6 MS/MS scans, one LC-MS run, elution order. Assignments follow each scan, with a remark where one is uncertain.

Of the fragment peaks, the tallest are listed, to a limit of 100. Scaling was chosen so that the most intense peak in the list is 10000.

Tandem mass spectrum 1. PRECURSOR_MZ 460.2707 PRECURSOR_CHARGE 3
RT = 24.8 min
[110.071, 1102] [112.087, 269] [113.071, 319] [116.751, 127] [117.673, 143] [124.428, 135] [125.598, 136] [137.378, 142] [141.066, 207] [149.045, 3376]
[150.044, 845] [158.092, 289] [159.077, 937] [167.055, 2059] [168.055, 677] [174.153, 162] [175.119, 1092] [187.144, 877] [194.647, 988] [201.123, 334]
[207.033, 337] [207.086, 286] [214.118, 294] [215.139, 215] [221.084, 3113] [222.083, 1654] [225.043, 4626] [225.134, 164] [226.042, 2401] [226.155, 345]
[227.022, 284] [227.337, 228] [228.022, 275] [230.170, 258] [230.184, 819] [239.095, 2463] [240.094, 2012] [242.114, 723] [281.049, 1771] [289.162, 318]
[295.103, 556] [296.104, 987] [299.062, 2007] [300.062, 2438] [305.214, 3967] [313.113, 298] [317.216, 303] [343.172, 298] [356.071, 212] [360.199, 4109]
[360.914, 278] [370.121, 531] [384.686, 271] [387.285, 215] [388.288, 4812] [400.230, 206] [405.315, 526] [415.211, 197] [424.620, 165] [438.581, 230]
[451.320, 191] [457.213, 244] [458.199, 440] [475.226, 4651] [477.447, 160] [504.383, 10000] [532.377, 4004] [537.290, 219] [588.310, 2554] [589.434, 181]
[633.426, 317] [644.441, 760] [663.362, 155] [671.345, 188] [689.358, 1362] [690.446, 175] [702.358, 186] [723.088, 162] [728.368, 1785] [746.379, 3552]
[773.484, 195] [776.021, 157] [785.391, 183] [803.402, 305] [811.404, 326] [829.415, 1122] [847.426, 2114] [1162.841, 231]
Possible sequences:
1. K[+304.2071]VTGTLDANR (confidence 99%)
Modified residues: a TMTpro tag on K1
Calculated monoisotopic mass: 1377.7901 Da
Error: +0.1 ppm
Order not fixed by the main ion series: K1-V2
Fragment ions: y1 +R = 175.119, y2 +N = 289.162, y3 +A = 360.199, y4 +D = 475.226, y5 +L = 588.310, y6 +T = 689.358, y7 +G = 746.379, y8 +T = 847.426, b2 +K[+304.2071]V = 532.377, b3 +T = 633.426, b3(2+) = 317.216, b4 +G = 690.446, y1-17 = 158.092, y3-17 = 343.172, y4-18 = 457.213, y4-17 = 458.199, y6-18 = 671.345, y7-18 = 728.368, y8-18 = 829.415, y8-18(2+) = 415.211, b5-18 = 773.484, a1 = 405.315, a2 = 504.383, int(TG-18) = 141.066, int(TG) = 159.077, int(TL-28) = 187.144, int(VT) = 201.123, int(TL) = 215.139, Imm-R-17 = 112.087, whole tag = 305.214

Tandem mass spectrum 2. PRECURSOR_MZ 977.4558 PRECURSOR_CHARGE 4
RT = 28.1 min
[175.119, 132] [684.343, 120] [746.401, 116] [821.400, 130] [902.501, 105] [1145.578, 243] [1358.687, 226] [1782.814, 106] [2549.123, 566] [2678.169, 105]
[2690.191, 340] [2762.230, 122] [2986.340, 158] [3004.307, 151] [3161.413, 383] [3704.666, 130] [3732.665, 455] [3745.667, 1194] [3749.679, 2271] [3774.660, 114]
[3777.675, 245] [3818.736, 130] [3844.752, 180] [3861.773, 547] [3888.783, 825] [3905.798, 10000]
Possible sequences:
1. [+304.2071]-QTPDRPTEEPGPQEEEGETAGEAPQVHHAATER and a sodium ion in place of a proton (+21.982 Da), position not fixed by the fragments (confidence 40%)
Fragment ions: y1 +R = 175.119, y6 = 684.343, y7 +H = 821.400, y10 +PQV = 1145.578, y17 = 1782.814, y24 = 2549.123, y25 +E = 2678.169, y29 = 3161.413, b4 = 746.401, b5 +R = 902.501, b9 = 1358.687, b23 = 2762.230, b32 = 3732.665

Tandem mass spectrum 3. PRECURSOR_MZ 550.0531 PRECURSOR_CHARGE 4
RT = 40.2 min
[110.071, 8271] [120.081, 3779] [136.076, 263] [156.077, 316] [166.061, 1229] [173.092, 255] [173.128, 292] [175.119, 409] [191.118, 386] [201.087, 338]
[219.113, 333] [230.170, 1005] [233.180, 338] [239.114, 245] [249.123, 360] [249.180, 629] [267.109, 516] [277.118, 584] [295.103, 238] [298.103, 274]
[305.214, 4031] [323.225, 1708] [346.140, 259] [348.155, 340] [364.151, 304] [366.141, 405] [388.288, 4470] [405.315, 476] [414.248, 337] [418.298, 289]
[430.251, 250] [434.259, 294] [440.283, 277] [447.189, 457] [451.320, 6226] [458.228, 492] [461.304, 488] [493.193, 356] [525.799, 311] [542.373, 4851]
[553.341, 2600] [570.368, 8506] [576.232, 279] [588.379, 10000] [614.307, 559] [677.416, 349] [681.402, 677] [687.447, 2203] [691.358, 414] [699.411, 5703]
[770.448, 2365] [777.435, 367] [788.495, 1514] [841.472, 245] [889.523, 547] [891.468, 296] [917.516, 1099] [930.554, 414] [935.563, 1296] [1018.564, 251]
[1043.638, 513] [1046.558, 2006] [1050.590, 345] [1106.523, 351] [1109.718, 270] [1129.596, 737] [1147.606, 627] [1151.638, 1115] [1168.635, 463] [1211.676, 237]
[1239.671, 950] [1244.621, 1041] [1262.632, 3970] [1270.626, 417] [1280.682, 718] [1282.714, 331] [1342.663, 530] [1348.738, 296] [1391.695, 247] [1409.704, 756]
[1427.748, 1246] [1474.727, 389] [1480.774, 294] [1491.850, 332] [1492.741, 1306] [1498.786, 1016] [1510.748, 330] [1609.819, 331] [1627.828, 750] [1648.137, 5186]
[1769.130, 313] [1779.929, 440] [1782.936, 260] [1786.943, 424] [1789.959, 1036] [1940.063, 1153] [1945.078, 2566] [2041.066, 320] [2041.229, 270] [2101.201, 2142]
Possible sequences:
1. K[+304.2071]HEAFETDFTVHK[+304.2071] (confidence 80%)
2. [+304.2071]-KHEAFETDFTVHK[+304.2071] (confidence 15%)
The site of the modification is ambiguous.
Fragment ions (top candidate): y1 +K[+304.2071] = 451.320, y2 +H = 588.379, y3 +V = 687.447, y4 +T = 788.495, y5 +F = 935.563, y6 +D = 1050.590, y6(2+) = 525.799, y7 +T = 1151.638, y8 +E = 1280.682, y9 +F = 1427.748, y10 +A = 1498.786, y11 +E = 1627.828, b2 +K[+304.2071]H = 570.368, b3 +E = 699.411, b4 +A = 770.448, b5 +F = 917.516, b6 +E = 1046.558, b7 +T = 1147.606, b8 +D = 1262.632, b9 +F = 1409.704, b10 +T = 1510.748, b11 +V = 1609.819, y10-18 = 1480.774, b2-17 = 553.341, b3-18 = 681.402, b7-18 = 1129.596, b8-18 = 1244.621, b9-18 = 1391.695, b10-18 = 1492.741, a1 = 405.315, a2 = 542.373, a5 = 889.523, a6 = 1018.564, int(EA-28) = 173.092, int(AF-28) = 191.118, int(EA) = 201.087, int(AF) = 219.113, int(HE-28) = 239.114, int(FT) = 249.123, int(HE) = 267.109, int(FE) = 277.118, int(TDF-18) = 346.140, int(EAF) = 348.155, int(TDF) = 364.151, int(FETD) = 493.193, Imm-H = 110.071, Imm-F = 120.081, whole tag = 305.214

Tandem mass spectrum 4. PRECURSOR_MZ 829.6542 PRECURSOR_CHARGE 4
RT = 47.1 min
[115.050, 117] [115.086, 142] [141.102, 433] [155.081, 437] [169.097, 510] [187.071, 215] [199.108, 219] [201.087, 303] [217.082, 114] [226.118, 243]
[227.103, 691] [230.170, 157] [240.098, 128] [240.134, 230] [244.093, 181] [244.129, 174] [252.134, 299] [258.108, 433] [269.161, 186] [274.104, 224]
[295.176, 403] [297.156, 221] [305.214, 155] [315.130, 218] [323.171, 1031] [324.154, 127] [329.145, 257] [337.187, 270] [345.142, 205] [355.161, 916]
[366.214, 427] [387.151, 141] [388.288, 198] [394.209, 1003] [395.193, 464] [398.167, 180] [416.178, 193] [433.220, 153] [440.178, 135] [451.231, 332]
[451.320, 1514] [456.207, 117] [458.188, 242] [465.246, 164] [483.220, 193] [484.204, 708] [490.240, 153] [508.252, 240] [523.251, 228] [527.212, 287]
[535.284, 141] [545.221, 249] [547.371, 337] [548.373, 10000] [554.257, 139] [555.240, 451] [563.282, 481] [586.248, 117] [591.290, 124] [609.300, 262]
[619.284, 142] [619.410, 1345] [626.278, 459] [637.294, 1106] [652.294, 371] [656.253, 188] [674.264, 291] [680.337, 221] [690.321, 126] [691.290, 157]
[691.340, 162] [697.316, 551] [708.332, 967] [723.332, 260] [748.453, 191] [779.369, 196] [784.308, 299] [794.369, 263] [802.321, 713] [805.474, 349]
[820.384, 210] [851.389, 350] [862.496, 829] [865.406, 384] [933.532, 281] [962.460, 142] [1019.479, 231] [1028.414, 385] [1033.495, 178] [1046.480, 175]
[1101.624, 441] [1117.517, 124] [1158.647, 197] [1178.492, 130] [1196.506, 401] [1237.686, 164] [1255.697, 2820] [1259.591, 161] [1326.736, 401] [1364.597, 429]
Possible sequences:
1. SEGAAEEQPEPAPAPEQEAAAPGPAAGGEAPK[+304.2071] (confidence 99%)
Modified residues: a TMTpro tag on K32
Calculated monoisotopic mass: 3314.5863 Da
Error: +0.4 ppm
Order not fixed by the main ion series: S1-E2, P9-E10, P11-A12, P13-A14, P15-A20, P24-A25
Fragment ions: y1 +K[+304.2071] = 451.320, y2 +P = 548.373, y3 +A = 619.410, y4 +E = 748.453, y5 +G = 805.474, y6 +G = 862.496, y7 +A = 933.532, y9 +PA = 1101.624, y10 +G = 1158.647, y11 +P = 1255.697, y12 +A = 1326.736, b2 +SE = 217.082, b3 +G = 274.104, b4 +A = 345.142, b5 +A = 416.178, b6 +E = 545.221, b7 +E = 674.264, b8 +Q = 802.321, b10 +PE = 1028.414, b12 +PA = 1196.506, b14 +PA = 1364.597, y4-17(2+) = 366.214, y11-18 = 1237.686, b5-18 = 398.167, b6-18 = 527.212, b7-18 = 656.253, b8-18 = 784.308, b12-18 = 1178.492, int(GG) = 115.050, int(PA-28) = 141.102, int(PG) = 155.081, int(PA) = 169.097, int(EG) = 187.071, int(PE-28) = 199.108, int(AE) = 201.087, int(QP) = 226.118, int(PE) = 227.103, int(EQ-18) = 240.098, int(APA) = 240.134, int(GGE) = 244.093, int(PGP) = 252.134, int(EQ) = 258.108, int(AAPG) = 297.156, int(AGGE) = 315.130, int(APGP) = 323.171, int(PEP) = 324.154, int(QEA) = 329.145, int(PAPA) = 337.187, int(EQP) = 355.161, int(EEQ) = 387.151, int(PGPAA) = 394.209, int(PEPA) = 395.193, int(PGPAAG) = 451.231, int(AEEQ) = 458.188, int(PAAGGE) = 483.220, int(EEQP) = 484.204, int(PAPEQ) = 523.251, int(PEQEA) = 555.240, int(PEPAPA) = 563.282, int(PEQEAA) = 626.278, int(PAPEQE) = 652.294, whole tag = 305.214

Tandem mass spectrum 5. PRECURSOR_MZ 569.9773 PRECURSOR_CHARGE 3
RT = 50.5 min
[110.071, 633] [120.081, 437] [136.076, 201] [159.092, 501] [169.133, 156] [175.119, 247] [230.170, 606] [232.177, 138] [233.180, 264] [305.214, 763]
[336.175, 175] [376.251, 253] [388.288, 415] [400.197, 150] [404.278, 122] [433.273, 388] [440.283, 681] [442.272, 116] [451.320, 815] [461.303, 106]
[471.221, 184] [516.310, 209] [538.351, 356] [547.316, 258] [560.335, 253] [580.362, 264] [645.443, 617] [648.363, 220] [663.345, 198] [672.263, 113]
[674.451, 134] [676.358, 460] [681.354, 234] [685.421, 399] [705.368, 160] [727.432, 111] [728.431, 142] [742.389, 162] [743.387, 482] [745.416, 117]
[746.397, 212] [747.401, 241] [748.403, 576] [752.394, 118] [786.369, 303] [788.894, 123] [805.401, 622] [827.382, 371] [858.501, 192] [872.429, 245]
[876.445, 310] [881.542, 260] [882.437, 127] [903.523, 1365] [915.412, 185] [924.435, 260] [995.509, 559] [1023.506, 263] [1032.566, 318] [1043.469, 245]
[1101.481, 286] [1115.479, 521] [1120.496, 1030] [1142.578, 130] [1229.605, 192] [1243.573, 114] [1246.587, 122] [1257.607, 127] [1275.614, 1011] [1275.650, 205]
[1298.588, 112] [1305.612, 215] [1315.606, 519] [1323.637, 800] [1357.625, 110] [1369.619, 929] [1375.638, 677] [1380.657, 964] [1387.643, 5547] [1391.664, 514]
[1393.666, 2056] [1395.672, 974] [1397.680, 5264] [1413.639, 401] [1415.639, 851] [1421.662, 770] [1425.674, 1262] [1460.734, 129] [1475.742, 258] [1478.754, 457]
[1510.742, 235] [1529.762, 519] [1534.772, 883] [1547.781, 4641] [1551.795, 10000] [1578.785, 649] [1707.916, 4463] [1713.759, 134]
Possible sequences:
1. [+304.2071]-QNEEPVFSK[+304.2071] and a sodium ion in place of a proton (+21.982 Da), position not fixed by the fragments (confidence 40%)
Fragment ions: y1 +K[+304.2071] = 451.320, y2 +S = 538.351, y3 +F = 685.421, y5 +PV = 881.542, y6 +E[+21.9819] = 1032.566, y8 +NE = 1275.650, b1 +[+304.2071]-Q = 433.273, b2 +N = 547.316, b3 +E = 676.358, b4 +E[+21.9819] = 827.382, b5 +P = 924.435, b6 +V = 1023.506, b8 +FS = 1257.607, a3 = 648.363, a6 = 995.509, a8 = 1229.605, parent = 1707.916, Imm-F = 120.081, whole tag = 305.214

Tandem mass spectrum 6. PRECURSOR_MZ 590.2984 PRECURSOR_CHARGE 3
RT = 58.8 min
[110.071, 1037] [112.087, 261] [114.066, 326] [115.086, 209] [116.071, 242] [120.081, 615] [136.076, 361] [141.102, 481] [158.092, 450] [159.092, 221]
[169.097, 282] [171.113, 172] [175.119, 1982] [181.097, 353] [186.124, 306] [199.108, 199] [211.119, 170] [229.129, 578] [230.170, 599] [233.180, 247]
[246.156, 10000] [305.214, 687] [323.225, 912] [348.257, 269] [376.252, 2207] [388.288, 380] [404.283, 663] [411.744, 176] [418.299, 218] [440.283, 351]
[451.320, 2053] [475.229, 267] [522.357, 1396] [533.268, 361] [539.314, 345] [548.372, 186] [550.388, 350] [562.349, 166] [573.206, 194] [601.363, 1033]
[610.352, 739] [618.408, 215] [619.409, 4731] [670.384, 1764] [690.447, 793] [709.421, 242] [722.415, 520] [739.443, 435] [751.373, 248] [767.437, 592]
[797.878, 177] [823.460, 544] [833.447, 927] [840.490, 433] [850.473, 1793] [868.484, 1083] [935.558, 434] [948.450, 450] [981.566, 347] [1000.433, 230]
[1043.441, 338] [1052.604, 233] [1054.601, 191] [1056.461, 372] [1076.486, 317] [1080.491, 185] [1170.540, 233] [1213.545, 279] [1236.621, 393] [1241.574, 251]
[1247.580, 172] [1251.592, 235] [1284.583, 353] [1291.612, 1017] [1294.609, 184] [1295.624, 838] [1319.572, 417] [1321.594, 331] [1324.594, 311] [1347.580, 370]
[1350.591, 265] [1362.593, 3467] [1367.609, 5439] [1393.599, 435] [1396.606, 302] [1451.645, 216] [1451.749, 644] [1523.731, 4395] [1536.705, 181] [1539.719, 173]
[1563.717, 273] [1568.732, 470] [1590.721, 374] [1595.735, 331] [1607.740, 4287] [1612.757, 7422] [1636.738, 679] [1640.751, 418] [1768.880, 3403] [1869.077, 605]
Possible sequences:
1. [+304.2071]-YAAVTQFEATDAR and a sodium ion in place of a proton (+21.982 Da), position not fixed by the fragments (confidence 90%)
Fragment ions: y1 +R = 175.119, y2 +A = 246.156, y3(2+) +D = 181.097, y5 +AT = 533.268, b2 +[+304.2071]-YA = 539.314, b3 +A = 610.352, b4 +V = 709.421, b8 = 1236.621, b11 +ATD = 1523.731, y1-17 = 158.092, y2-17 = 229.129, y9-17 = 1043.441, y11-17 = 1213.545, y12-17 = 1284.583, a1 = 440.283, parent = 1768.880, Imm-R-17 = 112.087, Imm-F = 120.081, Imm-Y = 136.076, whole tag = 305.214

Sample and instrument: The specimen is from Rattus norvegicus. Recorded for this sample: material: hippocampus; time: young adult (8 weeks old at start); tmt mix: ethanol gavage and water gavage rats; fraction: 21. Protease used: trypsin. The mass spectrometer used for acquisition was Q Exactive HF.